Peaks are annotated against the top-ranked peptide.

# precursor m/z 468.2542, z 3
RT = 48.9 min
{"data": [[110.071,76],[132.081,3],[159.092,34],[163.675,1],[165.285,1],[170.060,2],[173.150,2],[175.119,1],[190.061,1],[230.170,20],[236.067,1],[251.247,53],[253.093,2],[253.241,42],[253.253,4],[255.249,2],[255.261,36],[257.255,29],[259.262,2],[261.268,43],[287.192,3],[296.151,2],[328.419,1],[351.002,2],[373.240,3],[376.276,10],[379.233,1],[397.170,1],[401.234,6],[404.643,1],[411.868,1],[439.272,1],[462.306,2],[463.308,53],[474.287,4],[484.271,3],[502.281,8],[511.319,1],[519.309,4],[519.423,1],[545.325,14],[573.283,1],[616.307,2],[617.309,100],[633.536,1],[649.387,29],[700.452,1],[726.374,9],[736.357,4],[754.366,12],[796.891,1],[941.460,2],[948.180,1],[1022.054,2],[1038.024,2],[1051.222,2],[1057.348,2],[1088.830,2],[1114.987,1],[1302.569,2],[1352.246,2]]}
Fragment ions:
376.276 y1 +K[TMT6plex]
463.308 y2 +S
649.387 y3 +W
287.192 b1 +[TMT6plex]-G
401.234 b2 +N
502.281 b3 +T
617.309 b4 +D
754.366 b5 +H
484.271 b3-H2O
736.357 b5-H2O
373.240 a2
474.287 a3
726.374 a5
253.093 int DH
110.071 H immonium
159.092 W immonium
230.170 tag ion
Assignment: [TMT6plex]-GNTDHWSK[TMT6plex]
ID confidence: 0.99
Modified residues: a TMT 6/10/11-plex tag on the N-terminus and a TMT 6/10/11-plex tag on K8 | Calculated mass: 1401.7407 Da | Mass error: +0.1 ppm | Share of listed intensity explained: 57% | Cleavages seen: 7 of 7 | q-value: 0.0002 | Protein's organism: Mytilus galloprovincialis | Observed mass: 1401.741 Da | Stretches of unproven order: none

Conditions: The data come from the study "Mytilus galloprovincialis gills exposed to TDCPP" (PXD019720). Species: Mytilus galloprovincialis. Mediterranean mussels were exposed for 7 and 28 days to seawater (control), an acetone solvent control, or 10 µg/L of the flame retardant TDCPP, and their gill proteomes were compared. Gill protein pools from the six treatments were labelled with TMT 6-plex, with one pool per treatment in each of three multiplexed experiments. Each experiment was split into eight high-pH reversed-phase fractions. Experimental condition: run type: fraction series; material: gills; mixed conditions: control, solvent control (acetone) and TDCPP 10 µg/L at 7 and 28 days; extract: high pH reversed-phase peptide fraction; fraction: fraction 7. Digestion was done with trypsin. The data come from LTQ Orbitrap Elite.